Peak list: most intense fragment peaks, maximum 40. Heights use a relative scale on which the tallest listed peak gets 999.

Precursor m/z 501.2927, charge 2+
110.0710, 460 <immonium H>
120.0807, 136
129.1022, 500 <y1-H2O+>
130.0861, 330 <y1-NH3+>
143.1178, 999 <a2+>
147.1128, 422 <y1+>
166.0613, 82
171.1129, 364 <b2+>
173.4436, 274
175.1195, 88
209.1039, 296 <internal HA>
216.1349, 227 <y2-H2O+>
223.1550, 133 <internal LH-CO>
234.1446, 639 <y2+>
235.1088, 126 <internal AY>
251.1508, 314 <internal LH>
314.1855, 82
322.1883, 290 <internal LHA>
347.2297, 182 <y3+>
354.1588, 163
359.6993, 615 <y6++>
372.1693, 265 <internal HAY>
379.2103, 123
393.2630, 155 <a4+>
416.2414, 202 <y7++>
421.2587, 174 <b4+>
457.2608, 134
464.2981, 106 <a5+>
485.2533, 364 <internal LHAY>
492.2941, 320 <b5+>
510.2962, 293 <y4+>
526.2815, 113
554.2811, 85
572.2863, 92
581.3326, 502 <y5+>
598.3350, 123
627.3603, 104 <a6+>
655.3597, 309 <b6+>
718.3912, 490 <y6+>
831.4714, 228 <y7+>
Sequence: GILHAYLSK
Match probability: 0.99
PTMs: none | Precursor error: +0.3 ppm | Matched intensity: 86% | Bonds covered: 7 of 8 | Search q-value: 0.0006 | From protein: ABC transporter, solute-binding protein (HMPREF0397_0121, D5RA86) | Organism: Fusobacterium nucleatum

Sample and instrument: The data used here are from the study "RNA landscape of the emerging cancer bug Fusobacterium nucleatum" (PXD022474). Source species: Fusobacterium nucleatum subsp. nucleatum ATCC 23726. The study maps the RNA landscape of Fusobacterium nucleatum and tests the regulatory sRNA FoxI by proteomics. Total protein or outer membrane fractions were analysed from bacteria carrying an empty vector, a FoxI overexpression plasmid, or a plasmid expressing the mutant FoxI-3C, with a gel region of interest analysed. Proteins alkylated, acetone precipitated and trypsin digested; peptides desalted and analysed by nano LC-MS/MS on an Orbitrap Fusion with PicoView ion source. The sample: strain: ATCC 23726. For digestion, trypsin was used. Mass spectrometer Orbitrap Fusion, fragmentation HCD.